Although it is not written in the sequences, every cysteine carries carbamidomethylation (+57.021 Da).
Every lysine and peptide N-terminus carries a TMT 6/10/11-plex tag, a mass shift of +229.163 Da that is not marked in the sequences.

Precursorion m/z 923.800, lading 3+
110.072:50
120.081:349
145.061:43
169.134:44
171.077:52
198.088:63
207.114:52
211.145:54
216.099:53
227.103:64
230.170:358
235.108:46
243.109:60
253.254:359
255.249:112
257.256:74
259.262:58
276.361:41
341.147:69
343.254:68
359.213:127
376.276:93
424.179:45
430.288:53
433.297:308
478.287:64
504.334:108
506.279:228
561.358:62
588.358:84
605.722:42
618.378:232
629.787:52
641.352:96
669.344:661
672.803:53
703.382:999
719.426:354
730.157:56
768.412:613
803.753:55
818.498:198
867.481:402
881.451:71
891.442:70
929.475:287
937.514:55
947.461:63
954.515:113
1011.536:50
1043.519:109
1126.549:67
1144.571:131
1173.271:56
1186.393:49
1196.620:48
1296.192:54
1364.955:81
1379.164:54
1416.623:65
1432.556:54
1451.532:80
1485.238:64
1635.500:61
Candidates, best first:
* EFYVVSGQGSFDGDSFVTGQGK | 0.99
Modifications: only the fixed ones
Chemical formula: C119[13C]8H187N27[15N]2O40
Cleavages seen: 14 of 21
Ions assigned: immonium F 120.081; int SG 145.061; int SF-CO 207.114; tag ion 230.170; int SF 235.108; int GQG 243.109; b1 359.213; y1 376.276; y2 433.297; a2 478.287; b2 506.279; y3 561.358; y4 618.378; a3 641.352; b3 669.344; y5 719.426; b4 768.412; y6 818.498; b5 867.481; b6 954.515; b7 1011.536; b9 1196.620

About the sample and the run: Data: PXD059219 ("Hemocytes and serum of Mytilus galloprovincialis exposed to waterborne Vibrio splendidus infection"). Biological source: Mytilus galloprovincialis. Digest: trypsin. For these measurements the instrument was LTQ Orbitrap Elite.